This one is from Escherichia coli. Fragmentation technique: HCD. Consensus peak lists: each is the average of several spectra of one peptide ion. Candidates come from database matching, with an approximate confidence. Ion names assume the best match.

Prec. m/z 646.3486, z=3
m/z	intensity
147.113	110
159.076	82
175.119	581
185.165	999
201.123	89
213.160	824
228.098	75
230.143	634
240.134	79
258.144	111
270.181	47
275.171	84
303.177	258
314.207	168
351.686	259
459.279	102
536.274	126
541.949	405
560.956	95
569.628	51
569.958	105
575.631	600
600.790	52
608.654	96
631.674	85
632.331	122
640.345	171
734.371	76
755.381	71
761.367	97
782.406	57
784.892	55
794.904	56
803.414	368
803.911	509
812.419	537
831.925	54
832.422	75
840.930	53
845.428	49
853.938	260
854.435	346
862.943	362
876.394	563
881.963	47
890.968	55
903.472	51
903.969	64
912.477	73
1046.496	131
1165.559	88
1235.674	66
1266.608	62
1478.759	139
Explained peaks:
175.119 y1
459.279 y3
230.143 y3(2+)
351.686 y6(2+)
600.790 y11(2+)
812.419 y15(2+)
541.949 y15(3+)
862.943 y16(2+)
575.631 y16(3+)
912.477 y17(2+)
608.654 y17(3+)
213.160 b2
314.207 b3
1235.674 b12
1478.759 b15
803.911 b16(2+)
881.963 b17(2+)
755.381 y14-NH3(2+)
803.414 y15-H2O(2+)
853.938 y16-H2O(2+)
854.435 y16-NH3(2+)
903.472 y17-H2O(2+)
903.969 y17-NH3(2+)
794.904 b16-H2O(2+)
185.165 a2
640.345 precursor-H2O(3+)
201.123 internal VT
Sequences that fit:
1. LVTPGIRPQGSEAGDQRR (prob. 90%)
Theoretical neutral mass: 1936.0239 Da | Explained intensity: 74% | Taxon: Escherichia coli | Residues the ladder does not order: P4-R7, P8-E12, A13-D15